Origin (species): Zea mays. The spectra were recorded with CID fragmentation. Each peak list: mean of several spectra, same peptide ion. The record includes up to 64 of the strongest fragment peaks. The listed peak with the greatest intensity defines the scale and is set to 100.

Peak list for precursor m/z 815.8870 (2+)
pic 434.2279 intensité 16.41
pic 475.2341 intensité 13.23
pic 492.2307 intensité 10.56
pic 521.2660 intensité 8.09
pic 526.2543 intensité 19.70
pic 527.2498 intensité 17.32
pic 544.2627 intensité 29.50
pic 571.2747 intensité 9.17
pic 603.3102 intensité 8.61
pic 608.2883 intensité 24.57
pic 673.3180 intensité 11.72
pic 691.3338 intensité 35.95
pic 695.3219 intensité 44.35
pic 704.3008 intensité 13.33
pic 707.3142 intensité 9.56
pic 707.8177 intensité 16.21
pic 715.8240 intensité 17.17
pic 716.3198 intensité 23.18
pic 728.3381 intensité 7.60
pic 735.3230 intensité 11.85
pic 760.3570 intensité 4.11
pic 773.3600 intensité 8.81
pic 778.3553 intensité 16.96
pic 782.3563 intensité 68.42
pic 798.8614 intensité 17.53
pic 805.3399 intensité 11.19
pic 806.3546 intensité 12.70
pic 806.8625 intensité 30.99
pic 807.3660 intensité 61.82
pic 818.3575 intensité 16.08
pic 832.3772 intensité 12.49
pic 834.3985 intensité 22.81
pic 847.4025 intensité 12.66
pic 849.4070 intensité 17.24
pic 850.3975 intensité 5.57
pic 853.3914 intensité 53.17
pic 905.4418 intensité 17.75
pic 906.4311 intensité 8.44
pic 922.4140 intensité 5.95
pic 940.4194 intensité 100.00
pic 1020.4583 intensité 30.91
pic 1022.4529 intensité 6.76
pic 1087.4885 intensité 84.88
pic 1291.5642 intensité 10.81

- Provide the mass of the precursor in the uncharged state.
  It comes to 1629.759 Da, via (m/z − 1.00728) × 2.

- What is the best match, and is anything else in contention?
  1. SLNTQFSASSSSSATR | confident, 99%

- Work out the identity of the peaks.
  {"y(4)": 434.2279, "y(5)": 521.2660, "b(5)-H2O": 526.2543, "b(5)-NH3": 527.2498, "b(5)": 544.2627, "y(6)": 608.2883, "b(6)-H2O": 673.3180, "b(6)": 691.3338, "y(7)": 695.3219, "y(14)-NH3²⁺": 707.3142, "y(14)-NH3²⁺ iso1": 707.8177, "y(14)²⁺": 715.8240, "y(14)²⁺ iso1": 716.3198, "b(7)-H2O": 760.3570, "b(7)": 778.3553, "y(8)": 782.3563, "parent-H2O²⁺": 806.8625, "parent-NH3²⁺": 807.3660, "b(8)-NH3": 832.3772, "b(8)": 849.4070, "b(8) iso1": 850.3975, "y(9)": 853.3914, "y(10)-H2O": 922.4140, "y(10)": 940.4194, "y(11)": 1087.4885}

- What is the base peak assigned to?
  The peak at m/z 940.4194 is assigned to y(10), which represents the last 10 residues (SASSSSSATR), charge 1+.

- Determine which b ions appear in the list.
  b5, b6, b7 and b8.

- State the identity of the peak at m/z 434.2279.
  m/z 434.2279 is labelled y(4), which refers to the last 4 residues (SATR), charge 1+.